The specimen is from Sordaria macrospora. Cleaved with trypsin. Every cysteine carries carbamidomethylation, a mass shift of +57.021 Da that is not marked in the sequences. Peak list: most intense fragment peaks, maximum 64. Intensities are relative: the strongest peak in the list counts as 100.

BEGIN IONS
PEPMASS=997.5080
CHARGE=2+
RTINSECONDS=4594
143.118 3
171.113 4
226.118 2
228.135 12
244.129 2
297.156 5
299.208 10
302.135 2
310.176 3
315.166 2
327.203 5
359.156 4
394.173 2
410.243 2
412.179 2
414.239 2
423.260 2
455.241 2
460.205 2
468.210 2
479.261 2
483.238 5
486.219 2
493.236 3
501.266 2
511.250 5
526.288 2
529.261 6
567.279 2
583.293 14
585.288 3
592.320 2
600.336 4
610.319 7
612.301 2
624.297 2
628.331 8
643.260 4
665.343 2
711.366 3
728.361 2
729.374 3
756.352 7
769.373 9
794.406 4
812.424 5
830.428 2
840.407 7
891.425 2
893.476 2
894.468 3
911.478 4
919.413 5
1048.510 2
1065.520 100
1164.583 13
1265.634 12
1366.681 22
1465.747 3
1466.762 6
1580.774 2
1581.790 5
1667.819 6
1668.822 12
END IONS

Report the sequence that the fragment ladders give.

The neutral mass is 1993.001 Da for the 2+ precursor at m/z 997.5080.

Starting from water plus a proton (19.018), the y series reads from the C-terminus:
y2 310.176: +291.158 = possibly K + Y (order not shown)
y3 423.260: +113.084 = L/I
y4 583.293: +160.033 = C(+57.02)
y5 769.373: +186.080 = W
y6 840.407: +71.034 = A
y8 1065.520: +225.113 = possibly P + Q (order not shown)
y9 1164.583: +99.063 = V
y10 1265.634: +101.051 = T
y11 1366.681: +101.047 = T
y12 1465.747: +99.066 = V
y13 1580.774: +115.027 = D
y14 1667.819: +87.045 = S
MH+ minus the last y ion: 326.19 = residues left unassigned

b series, reading in from the N-terminus, initial value a proton (1.007):
b2 171.113: +170.106 = possibly A + V, or G + L/I (order not shown)
b3 228.135: +57.022 = G
b4 327.203: +99.068 = V
b5 414.239: +87.036 = S
b6 529.261: +115.022 = D
b7 628.331: +99.070 = V
b8 729.374: +101.043 = T
b9 830.428: +101.054 = T

Putting the steps together: [gap 170.106]GVSDVTTV[gap 225.113]AWCL[gap 291.158]. This is not a full sequence. I and L are not distinguished.

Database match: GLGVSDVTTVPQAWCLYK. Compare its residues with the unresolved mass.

GL weighs 170.106, for the gap of 170.106.
PQ weighs 225.111, for the gap of 225.113.
YK weighs 291.158, for the gap of 291.158.
Whole peptide: calculated 1992.998 Da, measured 1993.001.

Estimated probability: 0.99
Assigned peaks: 143.118 (a2); 171.113 (b2); 226.118 (int(PQ)); 228.135 (b3); 244.129 (int(GVS)); 297.156 (int(PQA)); 299.208 (a4); 302.135 (int(VSD)); 310.176 (y2); 327.203 (b4); 359.156 (int(GVSD)); 414.239 (b5); 423.260 (y3); 483.238 (int(PQAW)); 501.266 (a6); 511.250 (b6-H2O); 529.261 (b6); 583.293 (y4); 600.336 (a7); 610.319 (b7-H2O); 628.331 (b7); 711.366 (b8-H2O); 729.374 (b8); 756.352 (int(PQAWCL)); 769.373 (y5); 812.424 (b9-H2O); 830.428 (b9); 840.407 (y6); 911.478 (b10-H2O); 1065.520 (y8); 1164.583 (y9); 1265.634 (y10); 1366.681 (y11); 1465.747 (y12); 1580.774 (y13); 1667.819 (y14); 1668.822 (y14 isotope)